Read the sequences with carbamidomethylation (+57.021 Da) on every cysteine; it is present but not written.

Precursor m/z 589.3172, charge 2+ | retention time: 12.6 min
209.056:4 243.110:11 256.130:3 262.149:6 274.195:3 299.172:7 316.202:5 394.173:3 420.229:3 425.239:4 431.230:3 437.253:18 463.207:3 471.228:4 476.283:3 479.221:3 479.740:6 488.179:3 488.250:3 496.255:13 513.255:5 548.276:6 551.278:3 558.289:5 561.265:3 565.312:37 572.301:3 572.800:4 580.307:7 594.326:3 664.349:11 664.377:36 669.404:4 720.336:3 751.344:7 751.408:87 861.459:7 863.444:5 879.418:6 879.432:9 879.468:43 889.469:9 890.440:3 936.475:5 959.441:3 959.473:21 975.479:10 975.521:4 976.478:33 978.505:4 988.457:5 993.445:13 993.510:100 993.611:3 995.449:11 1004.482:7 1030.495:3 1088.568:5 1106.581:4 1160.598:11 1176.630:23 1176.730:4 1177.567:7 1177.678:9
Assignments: y3 +YVR at 437.253 | y4 +Q at 565.312 | y5 +V at 664.377 | y6 +S at 751.408 | y7 +Q at 879.468 | y8 +N at 993.510 | b3 +AIN at 299.172 | y7-H2O at 861.459 | y7-H2O++ at 431.230 | y8-NH3 at 976.478 | y8-H2O++ at 488.250 | b5-H2O at 496.255 | internal NQ at 243.110
Peptide call: AINQSVQYVR
Assignment confidence: 99%
Next best: nothing close
Elemental formula: C51H84N16O16
Error: -4.5 ppm
Explained intensity: 57%
Bonds covered: 6 of 9
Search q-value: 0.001
Measured neutral mass: 1176.620 Da

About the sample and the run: The proteins were cleaved with trypsin. Tandem mass spectra were obtained on autoflex by means of CID fragmentation.